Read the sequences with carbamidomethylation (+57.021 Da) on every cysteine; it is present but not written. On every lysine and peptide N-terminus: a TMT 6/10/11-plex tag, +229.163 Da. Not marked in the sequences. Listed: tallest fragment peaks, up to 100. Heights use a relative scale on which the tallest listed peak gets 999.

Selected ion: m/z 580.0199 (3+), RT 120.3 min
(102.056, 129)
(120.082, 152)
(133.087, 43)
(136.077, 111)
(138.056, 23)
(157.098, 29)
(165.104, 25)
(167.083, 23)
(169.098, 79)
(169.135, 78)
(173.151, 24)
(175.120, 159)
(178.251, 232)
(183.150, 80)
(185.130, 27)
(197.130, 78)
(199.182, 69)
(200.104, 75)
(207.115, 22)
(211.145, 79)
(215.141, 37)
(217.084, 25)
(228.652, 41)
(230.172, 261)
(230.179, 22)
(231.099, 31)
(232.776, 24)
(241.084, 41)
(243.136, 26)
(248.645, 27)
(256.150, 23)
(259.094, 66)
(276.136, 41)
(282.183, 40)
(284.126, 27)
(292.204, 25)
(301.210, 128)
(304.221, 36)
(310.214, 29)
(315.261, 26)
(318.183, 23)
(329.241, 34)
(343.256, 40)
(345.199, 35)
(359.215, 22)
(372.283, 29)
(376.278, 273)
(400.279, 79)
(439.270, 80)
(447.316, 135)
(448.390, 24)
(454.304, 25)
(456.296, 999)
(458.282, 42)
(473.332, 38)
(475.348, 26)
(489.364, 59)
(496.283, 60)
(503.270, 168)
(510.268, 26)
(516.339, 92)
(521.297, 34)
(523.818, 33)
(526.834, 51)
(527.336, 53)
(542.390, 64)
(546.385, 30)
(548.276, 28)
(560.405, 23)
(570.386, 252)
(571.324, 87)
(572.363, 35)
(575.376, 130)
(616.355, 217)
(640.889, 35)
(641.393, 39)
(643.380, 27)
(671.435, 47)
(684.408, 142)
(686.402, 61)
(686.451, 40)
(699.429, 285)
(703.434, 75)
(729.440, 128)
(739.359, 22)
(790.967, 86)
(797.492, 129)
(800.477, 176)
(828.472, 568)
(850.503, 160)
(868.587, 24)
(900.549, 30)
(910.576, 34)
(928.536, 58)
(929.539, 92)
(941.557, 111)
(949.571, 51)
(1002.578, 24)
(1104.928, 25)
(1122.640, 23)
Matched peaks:
- 175.120: y1
- 456.296: y4
- 228.652: y4(2+)
- 571.324: y5
- 684.408: y6
- 797.492: y7
- 910.576: y8
- 301.210: b1
- 400.279: b2
- 570.386: b4
- 699.429: b5
- 828.472: b6
- 941.557: b7
- 439.270: y4-17
- 372.283: a2
- 542.390: a4
- 671.435: a5
- 800.477: a6
- 282.183: int PAL
- 284.126: int DPA
- 102.056: imm(E)
- 230.172: whole tag
Top hit: AVGIEEILLDPALR
Estimated confidence: 99%
Modifications: only the fixed ones
Chemical formula: C76[13C]4H137N18[15N]O23
Calculated mass: 1737.0239 Da
Mass error: +8.0 ppm
Backbone bonds with an ion: 10 of 13
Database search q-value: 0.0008
Protein: Phosphoglycerate mutase (Dhaf_2989, B8FYT9)
Observed mass: 1737.038 Da
Order not shown by the fragments: G3-I4, P11-L13

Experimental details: Sample: Desulfitobacterium hafniense DCB-2. Sample conditions: strain: DCB-2; material: cells; extract: OFF-Gel peptide fraction; fraction: 01. Digest: trypsin. How were the spectra acquired? On Orbitrap Fusion Lumos, using HCD.